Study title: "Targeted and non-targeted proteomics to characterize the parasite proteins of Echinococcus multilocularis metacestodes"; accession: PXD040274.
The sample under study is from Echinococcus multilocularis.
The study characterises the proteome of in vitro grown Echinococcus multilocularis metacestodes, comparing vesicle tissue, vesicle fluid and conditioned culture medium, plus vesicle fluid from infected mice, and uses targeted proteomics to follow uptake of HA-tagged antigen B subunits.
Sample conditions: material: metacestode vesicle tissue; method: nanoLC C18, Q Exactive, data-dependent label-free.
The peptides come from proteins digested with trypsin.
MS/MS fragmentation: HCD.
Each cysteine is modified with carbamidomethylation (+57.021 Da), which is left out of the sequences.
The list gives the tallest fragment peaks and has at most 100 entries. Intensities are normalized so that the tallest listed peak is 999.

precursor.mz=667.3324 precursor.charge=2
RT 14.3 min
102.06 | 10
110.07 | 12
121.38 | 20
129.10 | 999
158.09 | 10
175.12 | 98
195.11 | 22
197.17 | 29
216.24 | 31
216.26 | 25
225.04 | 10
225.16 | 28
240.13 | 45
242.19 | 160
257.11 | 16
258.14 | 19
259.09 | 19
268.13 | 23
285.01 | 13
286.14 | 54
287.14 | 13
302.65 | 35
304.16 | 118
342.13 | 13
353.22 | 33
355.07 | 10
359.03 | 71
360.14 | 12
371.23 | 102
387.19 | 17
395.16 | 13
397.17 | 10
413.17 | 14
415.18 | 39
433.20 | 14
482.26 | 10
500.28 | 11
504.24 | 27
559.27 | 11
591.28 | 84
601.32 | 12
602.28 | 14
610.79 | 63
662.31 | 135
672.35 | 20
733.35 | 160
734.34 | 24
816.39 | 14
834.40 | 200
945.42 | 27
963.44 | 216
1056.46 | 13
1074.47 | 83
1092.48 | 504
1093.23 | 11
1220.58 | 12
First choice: LKEETAASAEER - 99%
Elemental formula: C54H92N16O23
Calculated monoisotopic mass: 1332.6521 Da
Matched intensity: 60%
Cleavages seen: 10 of 11
Observed mass: 1332.650 Da
Residues the ladder does not order: A9-E10
Fragment matches:
* 175.12 = y1
* 304.16 = y2
* 504.24 = y4
* 591.28 = y5
* 662.31 = y6
* 733.35 = y7
* 834.40 = y8
* 963.44 = y9
* 1092.48 = y10
* 1220.58 = y11
* 610.79 = y11++
* 242.19 = b2
* 371.23 = b3
* 500.28 = b4
* 601.32 = b5
* 672.35 = b6
* 158.09 = y1-NH3
* 287.14 = y2-NH3
* 816.39 = y8-H2O
* 945.42 = y9-H2O
* 1074.47 = y10-H2O
* 602.28 = y11-NH3++
* 225.16 = b2-NH3
* 353.22 = b3-H2O
* 482.26 = b4-H2O
* 240.13 = internal KE-H2O
* 258.14 = internal KE
* 259.09 = internal EE
* 342.13 = internal EET-H2O
* 360.14 = internal EET
* 387.19 = internal KEE
* 102.06 = imm E